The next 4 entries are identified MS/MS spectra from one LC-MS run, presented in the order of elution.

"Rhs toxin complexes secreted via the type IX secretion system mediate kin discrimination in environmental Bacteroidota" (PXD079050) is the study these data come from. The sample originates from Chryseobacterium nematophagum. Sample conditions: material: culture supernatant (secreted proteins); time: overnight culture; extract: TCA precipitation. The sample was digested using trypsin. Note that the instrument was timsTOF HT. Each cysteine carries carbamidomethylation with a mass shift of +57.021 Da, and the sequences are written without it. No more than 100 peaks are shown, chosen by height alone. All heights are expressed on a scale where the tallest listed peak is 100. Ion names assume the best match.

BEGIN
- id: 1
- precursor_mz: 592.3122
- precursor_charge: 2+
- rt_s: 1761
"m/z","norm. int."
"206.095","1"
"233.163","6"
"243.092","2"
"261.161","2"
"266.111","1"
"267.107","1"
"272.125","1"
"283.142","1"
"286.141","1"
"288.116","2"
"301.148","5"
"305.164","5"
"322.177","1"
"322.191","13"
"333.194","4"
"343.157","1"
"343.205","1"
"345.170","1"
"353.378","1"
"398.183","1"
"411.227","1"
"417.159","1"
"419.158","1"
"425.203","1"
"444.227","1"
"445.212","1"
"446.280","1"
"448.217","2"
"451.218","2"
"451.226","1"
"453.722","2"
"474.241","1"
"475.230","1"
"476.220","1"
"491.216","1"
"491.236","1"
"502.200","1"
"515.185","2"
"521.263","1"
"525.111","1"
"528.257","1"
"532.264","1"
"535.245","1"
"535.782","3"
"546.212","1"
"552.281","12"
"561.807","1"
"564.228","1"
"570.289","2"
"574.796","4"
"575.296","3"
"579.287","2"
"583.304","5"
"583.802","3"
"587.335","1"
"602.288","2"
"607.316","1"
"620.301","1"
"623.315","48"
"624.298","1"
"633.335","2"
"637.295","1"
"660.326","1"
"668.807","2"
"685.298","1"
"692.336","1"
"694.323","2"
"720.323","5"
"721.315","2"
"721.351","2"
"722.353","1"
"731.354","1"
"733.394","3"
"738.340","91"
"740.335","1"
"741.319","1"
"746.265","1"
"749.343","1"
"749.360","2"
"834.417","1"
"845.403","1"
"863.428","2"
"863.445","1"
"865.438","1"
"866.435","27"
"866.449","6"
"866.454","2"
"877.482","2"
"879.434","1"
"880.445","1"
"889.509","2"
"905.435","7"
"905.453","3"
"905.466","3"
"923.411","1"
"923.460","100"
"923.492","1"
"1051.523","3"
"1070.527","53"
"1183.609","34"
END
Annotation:
322.191,y2
451.226,y3
552.281,y4
623.315,y5
738.340,y6
866.435,y7
923.460,y8
1070.527,y9
261.161,b2
446.280,b4
733.394,b7
305.164,y2-NH3
535.245,y4-NH3
720.323,y6-H2O
721.315,y6-NH3
425.203,y7-NH3++
905.453,y8-H2O
453.722,y8-NH3++
845.403,b8-NH3
233.163,a2
583.304,parent-H2O++
1183.609,parent
333.194,int. FGK
448.217,int. FGKD
583.802,parent-H2O++ 13C
Sequence: LFGKDATEFR (prob. 99%)
Bond coverage: 8 of 9; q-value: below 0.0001

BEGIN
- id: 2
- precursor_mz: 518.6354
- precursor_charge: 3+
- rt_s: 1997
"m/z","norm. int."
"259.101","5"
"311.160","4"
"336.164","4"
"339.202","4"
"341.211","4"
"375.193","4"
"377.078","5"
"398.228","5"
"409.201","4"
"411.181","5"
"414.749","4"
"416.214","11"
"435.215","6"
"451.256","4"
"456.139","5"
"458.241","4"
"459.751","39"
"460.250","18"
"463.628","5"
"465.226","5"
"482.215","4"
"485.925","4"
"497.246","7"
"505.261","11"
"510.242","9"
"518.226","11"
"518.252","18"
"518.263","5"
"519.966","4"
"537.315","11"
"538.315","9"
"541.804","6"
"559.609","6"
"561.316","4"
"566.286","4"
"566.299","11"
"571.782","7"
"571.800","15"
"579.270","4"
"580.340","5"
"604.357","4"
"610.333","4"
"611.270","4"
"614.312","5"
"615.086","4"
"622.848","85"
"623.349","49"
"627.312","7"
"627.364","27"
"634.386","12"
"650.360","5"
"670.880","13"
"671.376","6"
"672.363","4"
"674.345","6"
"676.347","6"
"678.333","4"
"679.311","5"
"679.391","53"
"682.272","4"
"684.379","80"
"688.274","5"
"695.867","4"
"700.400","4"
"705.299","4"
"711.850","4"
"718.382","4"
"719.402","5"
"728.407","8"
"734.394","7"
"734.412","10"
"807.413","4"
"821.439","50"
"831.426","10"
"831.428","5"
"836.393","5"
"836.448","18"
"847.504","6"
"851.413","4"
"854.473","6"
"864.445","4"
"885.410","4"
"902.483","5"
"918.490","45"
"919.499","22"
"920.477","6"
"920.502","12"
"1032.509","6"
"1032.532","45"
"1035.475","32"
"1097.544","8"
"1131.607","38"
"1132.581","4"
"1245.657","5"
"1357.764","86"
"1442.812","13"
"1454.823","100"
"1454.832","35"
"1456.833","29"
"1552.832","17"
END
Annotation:
627.364,y6
684.379,y7
821.439,y8
918.490,y9
459.751,y9++
1032.532,y10
1131.607,y11
566.299,y11++
622.848,y12++
1357.764,y13
679.391,y13++
1454.823,y14
610.333,y6-NH3
670.880,y13-NH3++
719.402,y14-NH3++
460.250,y9++ 13C
623.349,y12++ 13C
671.376,y13-NH3++ 13C
919.499,y9 13C
920.502,y9 13C2
Sequence: VPLIVNPHGGPQGIR (prob. 99%)
Bond coverage: 9 of 14; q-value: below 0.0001

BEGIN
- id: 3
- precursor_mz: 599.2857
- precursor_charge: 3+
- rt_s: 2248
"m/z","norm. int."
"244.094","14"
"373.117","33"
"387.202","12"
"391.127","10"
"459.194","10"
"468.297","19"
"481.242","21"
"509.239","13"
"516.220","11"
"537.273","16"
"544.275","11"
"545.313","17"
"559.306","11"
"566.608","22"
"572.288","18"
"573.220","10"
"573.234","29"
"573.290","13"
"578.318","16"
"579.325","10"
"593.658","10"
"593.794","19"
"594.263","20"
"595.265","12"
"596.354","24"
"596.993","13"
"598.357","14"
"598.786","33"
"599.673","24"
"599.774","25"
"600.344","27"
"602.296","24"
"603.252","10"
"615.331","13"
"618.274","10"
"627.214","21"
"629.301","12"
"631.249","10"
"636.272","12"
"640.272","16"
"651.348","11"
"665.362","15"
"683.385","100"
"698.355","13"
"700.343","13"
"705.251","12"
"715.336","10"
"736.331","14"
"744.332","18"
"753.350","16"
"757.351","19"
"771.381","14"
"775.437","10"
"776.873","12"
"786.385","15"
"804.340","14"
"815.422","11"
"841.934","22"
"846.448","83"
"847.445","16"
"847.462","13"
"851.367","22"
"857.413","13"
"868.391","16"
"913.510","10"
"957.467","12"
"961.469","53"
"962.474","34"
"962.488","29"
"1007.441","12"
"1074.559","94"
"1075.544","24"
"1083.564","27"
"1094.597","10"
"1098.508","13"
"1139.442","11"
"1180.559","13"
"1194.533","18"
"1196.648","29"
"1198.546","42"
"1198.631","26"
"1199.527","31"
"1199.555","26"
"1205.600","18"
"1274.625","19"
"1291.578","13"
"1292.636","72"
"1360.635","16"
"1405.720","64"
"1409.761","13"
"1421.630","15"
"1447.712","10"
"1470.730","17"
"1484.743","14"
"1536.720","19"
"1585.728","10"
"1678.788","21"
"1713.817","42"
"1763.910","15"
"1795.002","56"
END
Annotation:
468.297,y4
596.354,y5
683.385,y6
846.448,y7
961.469,y8
481.242,y8++
1074.559,y9
1205.600,y10
1292.636,y11
1405.720,y12
776.873,y13++
244.094,b2
391.127,b3
1274.625,y11-H2O
373.117,b3-H2O
573.234,b5-H2O
1585.728,b14-CH4SO
516.220,int. YSQH
847.445,y7 13C
962.474,y8 13C
Sequence: ENM[+15.9949]LSMLDYSQHIAK (prob. 99%)
Bond coverage: 10 of 14; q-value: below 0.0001; Taxon: Chryseobacterium nematophagum

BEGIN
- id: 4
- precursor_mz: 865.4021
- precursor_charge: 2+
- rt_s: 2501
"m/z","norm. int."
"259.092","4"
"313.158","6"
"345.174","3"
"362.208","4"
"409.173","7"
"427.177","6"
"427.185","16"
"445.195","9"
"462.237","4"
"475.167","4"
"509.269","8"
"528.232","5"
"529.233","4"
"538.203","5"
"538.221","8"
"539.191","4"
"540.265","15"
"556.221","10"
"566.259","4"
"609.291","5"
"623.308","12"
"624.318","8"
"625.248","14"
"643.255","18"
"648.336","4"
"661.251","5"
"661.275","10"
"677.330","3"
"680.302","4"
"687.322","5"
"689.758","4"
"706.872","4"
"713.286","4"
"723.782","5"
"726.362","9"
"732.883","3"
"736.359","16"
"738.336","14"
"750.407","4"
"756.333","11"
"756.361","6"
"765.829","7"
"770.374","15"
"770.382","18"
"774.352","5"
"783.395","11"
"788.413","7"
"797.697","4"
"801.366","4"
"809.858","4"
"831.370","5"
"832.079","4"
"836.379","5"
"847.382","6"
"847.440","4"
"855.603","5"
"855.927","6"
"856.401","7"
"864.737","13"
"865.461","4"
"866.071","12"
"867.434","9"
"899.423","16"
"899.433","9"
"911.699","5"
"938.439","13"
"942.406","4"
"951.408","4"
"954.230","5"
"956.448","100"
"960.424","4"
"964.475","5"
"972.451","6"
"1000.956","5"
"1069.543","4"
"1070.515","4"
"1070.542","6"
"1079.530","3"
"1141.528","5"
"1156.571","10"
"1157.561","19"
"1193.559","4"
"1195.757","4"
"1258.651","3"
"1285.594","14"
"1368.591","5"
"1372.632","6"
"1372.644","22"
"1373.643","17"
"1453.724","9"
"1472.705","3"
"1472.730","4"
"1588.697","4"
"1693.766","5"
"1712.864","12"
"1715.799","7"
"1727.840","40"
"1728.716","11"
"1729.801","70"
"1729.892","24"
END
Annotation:
362.208,y3
509.269,y4
623.308,y5
770.382,y6
899.423,y7
956.448,y8
1069.543,y9
1156.571,y10
1285.594,y11
1372.632,y12
736.359,y13++
259.092,b2
445.195,b4
661.275,b6
774.352,b7
831.370,b8
960.424,b9
1368.591,b12
345.174,y3-NH3
938.439,y8-H2O
1453.724,y13-H2O
427.185,b4-H2O
556.221,b5-H2O
643.255,b6-H2O
756.333,b7-H2O
942.406,b9-H2O
856.401,parent-H2O++
1729.801,parent
1070.542,y9 13C
Sequence: EEVSESLGEFNFSQK (prob. 99%)
Bond coverage: 11 of 14; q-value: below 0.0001; Taxon: Chryseobacterium nematophagum